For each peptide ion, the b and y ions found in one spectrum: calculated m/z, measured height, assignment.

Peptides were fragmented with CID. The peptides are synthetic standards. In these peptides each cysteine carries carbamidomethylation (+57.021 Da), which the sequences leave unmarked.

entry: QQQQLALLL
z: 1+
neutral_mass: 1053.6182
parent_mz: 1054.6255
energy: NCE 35
data:
  385.183: 2  # b3
  513.242: 2  # b4
  626.326: 5  # b5
  670.450: 3  # y6
  697.363: 14  # b6
  798.508: 4  # y7
  810.447: 50  # b7
  923.531: 100  # b8

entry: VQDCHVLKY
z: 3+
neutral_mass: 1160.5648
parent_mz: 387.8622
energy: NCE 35
data:
  182.081: 25  # y1
  228.134: 18  # b2
  261.668: 1  # y4²⁺
  310.176: 18  # y2
  320.629: 8  # b5²⁺
  330.197: 6  # y5²⁺
  343.161: 22  # b3
  370.163: 15  # b6²⁺
  410.213: 56  # y6²⁺
  423.260: 10  # y3
  467.726: 100  # y7²⁺
  490.753: 7  # b8²⁺
  522.329: 26  # y4
  531.755: 39  # y8²⁺
  640.251: 3  # b5
  659.388: 3  # y5
  852.403: 1  # b7

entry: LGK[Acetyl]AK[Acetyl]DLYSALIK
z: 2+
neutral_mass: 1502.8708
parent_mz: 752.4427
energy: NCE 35
data:
  260.197: 17  # y2
  341.218: 6  # b3
  373.281: 5  # y3
  404.252: 1  # y7²⁺
  405.740: 1  # b7²⁺
  412.255: 18  # b4
  444.318: 9  # y4
  461.766: 3  # y8²⁺
  487.271: 14  # b8²⁺
  530.787: 5  # b9²⁺
  531.350: 24  # y5
  566.306: 5  # b10²⁺
  582.361: 23  # b5
  622.848: 9  # b11²⁺
  667.390: 3  # y11²⁺
  679.390: 7  # b12²⁺
  694.413: 30  # y6
  695.901: 14  # y12²⁺
  697.388: 28  # b6
  807.497: 37  # y7
  810.472: 14  # b7
  922.524: 62  # y8
  973.535: 15  # b8
  1060.567: 6  # b9
  1092.630: 61  # y9
  1131.604: 23  # b10
  1163.667: 100  # y10
  1244.688: 18  # b11
  1357.773: 12  # b12

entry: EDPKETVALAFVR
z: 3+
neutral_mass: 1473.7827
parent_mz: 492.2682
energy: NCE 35
data:
  175.119: 11  # y1
  211.132: 2  # y3²⁺
  245.077: 4  # b2
  246.650: 5  # y4²⁺
  274.187: 14  # y2
  303.192: 27  # y5²⁺
  338.711: 30  # y6²⁺
  350.661: 1  # b6²⁺
  388.245: 2  # y7²⁺
  400.195: 11  # b7²⁺
  421.256: 100  # y3
  435.714: 19  # b8²⁺
  438.769: 2  # y8²⁺
  470.225: 5  # b4
  527.774: 30  # b10²⁺
  601.309: 6  # b11²⁺
  605.377: 37  # y5
  615.864: 20  # y11²⁺
  650.843: 4  # b12²⁺
  673.377: 1  # y12²⁺
  676.414: 20  # y6
  700.315: 2  # b6
  799.383: 11  # b7
  870.420: 13  # b8

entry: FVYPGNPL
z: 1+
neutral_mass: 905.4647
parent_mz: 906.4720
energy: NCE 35
data:
  343.198: 1  # y3
  410.207: 1  # b3
  497.272: 89  # y5
  564.282: 2  # b5
  660.335: 100  # y6
  678.325: 48  # b6
  775.377: 3  # b7

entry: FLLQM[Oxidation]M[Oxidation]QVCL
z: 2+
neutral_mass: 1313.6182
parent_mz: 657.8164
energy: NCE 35
data:
  261.160: 7  # b2
  292.133: 54  # y2
  374.244: 6  # b3
  391.201: 7  # y3
  502.302: 9  # b4
  519.260: 9  # y4
  649.338: 14  # b5
  666.295: 3  # y5
  796.373: 7  # b6
  813.330: 7  # y6
  924.432: 16  # b7
  941.389: 16  # y7
  1023.500: 100  # b8
  1054.473: 4  # y8
  1183.531: 3  # b9

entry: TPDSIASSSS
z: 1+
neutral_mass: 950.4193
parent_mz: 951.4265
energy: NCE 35
data:
  280.114: 6  # y3
  314.135: 4  # b3
  367.146: 8  # y4
  401.167: 16  # b4
  438.183: 14  # y5
  514.251: 67  # b5
  551.267: 16  # y6
  585.288: 100  # b6
  638.299: 31  # y7
  672.320: 59  # b7
  753.326: 6  # y8
  759.352: 86  # b8
  846.384: 92  # b9
  850.379: 16  # y9

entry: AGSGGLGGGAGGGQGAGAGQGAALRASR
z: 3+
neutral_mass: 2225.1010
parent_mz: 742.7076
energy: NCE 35
data:
  443.225: 3  # b6
  493.778: 2  # y10²⁺
  557.268: 3  # b8
  621.837: 4  # y14²⁺
  685.326: 3  # b10
  714.377: 5  # y16²⁺
  771.398: 33  # y18²⁺
  806.917: 12  # y19²⁺
  835.427: 17  # y20²⁺
  863.938: 34  # y21²⁺
  892.449: 100  # y22²⁺
  948.991: 11  # y23²⁺
  977.502: 6  # y24²⁺
  1006.012: 3  # y25²⁺

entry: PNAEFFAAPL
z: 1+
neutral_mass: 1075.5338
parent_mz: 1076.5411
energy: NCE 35
data:
  412.183: 4  # b4
  559.251: 4  # b5
  706.320: 6  # b6
  777.357: 12  # b7
  848.394: 100  # b8
  945.446: 3  # b9

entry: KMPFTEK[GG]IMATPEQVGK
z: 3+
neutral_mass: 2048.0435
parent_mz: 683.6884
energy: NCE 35
data:
  204.134: 2  # y2
  260.143: 17  # b2
  303.203: 3  # y3
  329.182: 5  # y6²⁺
  357.195: 4  # b3
  379.706: 4  # y7²⁺
  415.224: 2  # y8²⁺
  431.261: 2  # y4
  480.745: 8  # y9²⁺
  488.750: 12  # b7²⁺
  504.264: 10  # b4
  537.287: 6  # y10²⁺
  545.292: 50  # b8²⁺
  560.304: 5  # y5
  605.312: 14  # b5
  610.812: 35  # b9²⁺
  646.331: 67  # b10²⁺
  657.357: 100  # y6
  658.356: 37  # y11²⁺
  696.854: 18  # b11²⁺
  722.877: 5  # y12²⁺
  734.354: 17  # b6
  745.381: 5  # b12²⁺
  758.404: 58  # y7
  773.401: 4  # y13²⁺
  809.902: 3  # b13²⁺
  829.441: 66  # y8
  846.935: 4  # y14²⁺
  873.931: 6  # b14²⁺
  895.461: 92  # y15²⁺
  923.466: 26  # b15²⁺
  951.976: 8  # b16²⁺
  960.482: 64  # y9
  976.492: 9  # b7
  1073.566: 9  # y10
  1089.576: 12  # b8
  1220.617: 4  # b9

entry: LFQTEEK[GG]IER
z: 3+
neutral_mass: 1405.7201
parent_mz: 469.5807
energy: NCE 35
data:
  175.119: 9  # y1
  261.160: 40  # b2
  304.162: 23  # y2
  330.195: 20  # y4²⁺
  389.218: 13  # b3
  394.717: 18  # y5²⁺
  417.246: 40  # y3
  459.238: 6  # y6²⁺
  490.266: 4  # b4
  495.748: 6  # b7²⁺
  509.762: 37  # y7²⁺
  552.290: 3  # b8²⁺
  573.791: 100  # y8²⁺
  616.812: 12  # b9²⁺
  619.309: 5  # b5
  647.325: 73  # y9²⁺
  659.383: 9  # y4
  748.351: 5  # b6
  788.426: 6  # y5
  917.469: 2  # y6
  990.489: 1  # b7
  1018.516: 4  # y7

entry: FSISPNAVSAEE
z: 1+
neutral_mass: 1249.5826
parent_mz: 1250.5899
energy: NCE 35
data:
  435.224: 4  # b4
  534.241: 4  # y5
  605.278: 3  # y6
  646.320: 5  # b6
  717.357: 7  # b7
  719.321: 2  # y7
  816.373: 100  # y8
  903.405: 52  # y9
  974.494: 14  # b10
  1016.490: 9  # y10
  1103.537: 29  # b11

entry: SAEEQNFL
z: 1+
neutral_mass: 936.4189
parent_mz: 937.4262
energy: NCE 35
data:
  417.162: 2  # b4
  521.272: 4  # y4
  545.220: 7  # b5
  650.314: 4  # y5
  659.263: 16  # b6
  779.357: 7  # y6
  806.332: 100  # b7
  850.394: 2  # y7

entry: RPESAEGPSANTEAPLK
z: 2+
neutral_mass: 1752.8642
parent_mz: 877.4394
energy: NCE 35
data:
  254.161: 3  # b2
  357.250: 39  # y3
  383.204: 6  # b3
  428.287: 29  # y4
  470.236: 2  # b4
  514.275: 1  # y10²⁺
  541.273: 7  # b5
  542.785: 1  # y11²⁺
  548.755: 2  # b11²⁺
  557.329: 3  # y5
  599.278: 6  # b12²⁺
  642.825: 5  # y13²⁺
  658.377: 6  # y6
  663.800: 5  # b13²⁺
  670.315: 39  # b6
  699.318: 9  # b14²⁺
  727.337: 10  # b7
  747.845: 2  # b15²⁺
  772.420: 7  # y7
  799.389: 1  # y16²⁺
  804.387: 5  # b16²⁺
  824.390: 2  # b8
  843.457: 4  # y8
  911.422: 6  # b9
  982.459: 15  # b10
  1027.542: 5  # y10
  1084.563: 33  # y11
  1096.502: 12  # b11
  1197.549: 7  # b12
  1213.606: 3  # y12
  1284.643: 2  # y13
  1326.592: 67  # b13
  1371.675: 11  # y14
  1397.629: 100  # b14
  1500.718: 9  # y15
  1597.770: 4  # y16
  1607.766: 9  # b16